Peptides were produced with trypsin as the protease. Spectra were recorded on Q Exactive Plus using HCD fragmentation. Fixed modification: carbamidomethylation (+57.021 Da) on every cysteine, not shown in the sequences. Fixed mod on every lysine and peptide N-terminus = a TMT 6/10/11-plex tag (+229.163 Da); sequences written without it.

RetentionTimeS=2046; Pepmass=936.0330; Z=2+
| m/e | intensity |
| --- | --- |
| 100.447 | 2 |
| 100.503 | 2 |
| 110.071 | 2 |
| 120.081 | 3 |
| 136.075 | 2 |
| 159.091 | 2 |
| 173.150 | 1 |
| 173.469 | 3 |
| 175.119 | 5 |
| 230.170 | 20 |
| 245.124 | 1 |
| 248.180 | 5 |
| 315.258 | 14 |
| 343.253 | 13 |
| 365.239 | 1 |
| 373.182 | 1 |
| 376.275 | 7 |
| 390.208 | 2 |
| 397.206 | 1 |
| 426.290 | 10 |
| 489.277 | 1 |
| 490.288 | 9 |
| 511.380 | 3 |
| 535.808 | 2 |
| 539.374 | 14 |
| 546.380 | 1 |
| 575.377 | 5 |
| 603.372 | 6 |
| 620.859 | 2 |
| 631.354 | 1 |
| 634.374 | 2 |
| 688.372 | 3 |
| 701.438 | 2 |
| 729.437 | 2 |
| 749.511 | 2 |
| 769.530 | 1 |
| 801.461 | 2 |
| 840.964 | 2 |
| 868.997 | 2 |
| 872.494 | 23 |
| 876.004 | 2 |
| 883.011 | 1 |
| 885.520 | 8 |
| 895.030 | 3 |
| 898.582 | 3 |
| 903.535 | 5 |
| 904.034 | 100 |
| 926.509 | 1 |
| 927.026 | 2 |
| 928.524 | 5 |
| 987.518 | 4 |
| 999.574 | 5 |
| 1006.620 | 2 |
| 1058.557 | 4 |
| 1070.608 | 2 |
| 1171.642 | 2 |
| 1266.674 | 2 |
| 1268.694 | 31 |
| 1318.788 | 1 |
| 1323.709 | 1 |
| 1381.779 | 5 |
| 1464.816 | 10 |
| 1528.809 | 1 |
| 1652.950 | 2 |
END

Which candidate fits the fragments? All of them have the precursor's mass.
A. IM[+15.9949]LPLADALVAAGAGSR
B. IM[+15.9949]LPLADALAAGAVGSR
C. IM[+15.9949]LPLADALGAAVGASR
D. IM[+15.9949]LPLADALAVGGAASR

Answer: C

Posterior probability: 99%
Assignments: parent-64^2+ at 904.034, y14 at 1268.694, y10 at 872.494, tag ion at 230.170, a1 at 315.258, b3-64 at 539.374, b1 at 343.253, b2-64 at 426.290, y16-64 at 1464.816, b2 at 490.288, b3 at 603.372, y15 at 1381.779, a3 at 575.377, b7 at 999.574, y1 at 175.119, y11 at 987.518, y12 at 1058.557, y8 at 688.372, y4 at 390.208, parent-18^2+ at 927.026, y9 at 801.461, b5-64 at 749.511, y13 at 1171.642, b8 at 1070.608, y16 at 1528.809, y5 at 489.277, y2-17 at 245.124, internal PLAD at 397.206, y4-17 at 373.182, y7 at 631.354, b12-64 at 1318.788